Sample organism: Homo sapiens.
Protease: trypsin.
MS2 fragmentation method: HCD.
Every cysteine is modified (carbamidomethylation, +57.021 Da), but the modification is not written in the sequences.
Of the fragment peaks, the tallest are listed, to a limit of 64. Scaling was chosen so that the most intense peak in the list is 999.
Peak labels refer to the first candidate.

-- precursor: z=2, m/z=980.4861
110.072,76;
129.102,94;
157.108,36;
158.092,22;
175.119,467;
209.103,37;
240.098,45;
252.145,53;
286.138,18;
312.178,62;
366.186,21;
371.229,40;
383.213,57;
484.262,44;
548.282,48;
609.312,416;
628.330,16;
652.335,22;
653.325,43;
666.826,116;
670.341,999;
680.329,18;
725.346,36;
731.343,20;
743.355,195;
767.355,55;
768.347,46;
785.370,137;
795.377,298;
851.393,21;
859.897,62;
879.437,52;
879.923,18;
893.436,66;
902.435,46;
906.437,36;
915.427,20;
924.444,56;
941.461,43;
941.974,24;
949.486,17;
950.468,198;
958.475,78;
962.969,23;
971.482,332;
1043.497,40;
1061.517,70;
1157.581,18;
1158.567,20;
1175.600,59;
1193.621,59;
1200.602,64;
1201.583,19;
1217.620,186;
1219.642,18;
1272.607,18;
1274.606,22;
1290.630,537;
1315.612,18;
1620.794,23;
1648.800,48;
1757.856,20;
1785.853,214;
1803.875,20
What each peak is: {"H immonium": 110.072, "y1-H2O": 157.108, "y1-NH3": 158.092, "y1": 175.119, "internal AH": 209.103, "y2": 312.178, "y3-NH3": 366.186, "b3": 371.229, "y3": 383.213, "y4": 484.262, "internal DYIR": 548.282, "y9++": 609.312, "b5": 628.330, "y5-H2O": 652.335, "y10++": 666.826, "y5": 670.341, "b6-H2O": 725.346, "y11++": 731.343, "b6": 743.355, "y6-H2O": 767.355, "y6-NH3": 768.347, "y6": 785.370, "y12++": 795.377, "y13++": 859.897, "b14++": 893.436, "y14-NH3++": 915.427, "y7-NH3": 924.444, "y7": 941.461, "precursor-H2O++": 971.482, "b9": 1175.600, "y9": 1217.620, "b10": 1290.630, "y10-NH3": 1315.612, "a13": 1620.794, "b13": 1648.800, "a14": 1757.856, "b14": 1785.853}
Assignment: IKEQEDYIRDWTAHR [very strong]
Modified residues: none
Chemical formula: C86H130N26O27
Calculated monoisotopic mass: 1958.9599 Da
Explained intensity: 81%
Precursor neutral mass: 1958.958 Da